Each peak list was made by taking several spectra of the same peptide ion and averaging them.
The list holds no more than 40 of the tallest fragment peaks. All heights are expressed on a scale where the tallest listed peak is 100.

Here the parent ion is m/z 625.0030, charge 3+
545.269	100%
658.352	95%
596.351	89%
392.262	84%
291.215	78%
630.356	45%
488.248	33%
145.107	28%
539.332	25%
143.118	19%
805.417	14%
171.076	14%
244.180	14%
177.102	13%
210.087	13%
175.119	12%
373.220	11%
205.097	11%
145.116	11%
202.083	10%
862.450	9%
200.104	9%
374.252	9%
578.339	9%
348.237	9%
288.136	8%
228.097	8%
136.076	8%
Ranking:
* [iTRAQ4plex]-VEDGIFGTSGGIGFTK[iTRAQ4plex] (confidence 99%)
Elemental formula: C79[13C]6H133N19[15N]2O26
Matched intensity: 86%
Protein match: Photosystem II 22 kDa protein, chloroplastic (PSBS, Q9XF91)
Location: 72-87
Species: Arabidopsis thaliana
Order not shown by the fragments: T8-I12
Labelled peaks: 145.107 -> cleaved tag, 177.102 -> int(FG-CO), 202.083 -> int(SGG), 205.097 -> int(FG), 244.180 -> b(1), 291.215 -> y(1), 373.220 -> b(2), 374.252 -> y(2)-H2O, 392.262 -> y(2), 488.248 -> b(3), 539.332 -> y(3), 545.269 -> b(4), 578.339 -> y(4)-H2O, 596.351 -> y(4), 630.356 -> a(5), 658.352 -> b(5), 805.417 -> b(6), 862.450 -> b(7)

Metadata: The sample comes from Arabidopsis thaliana. The fragmentation method was HCD.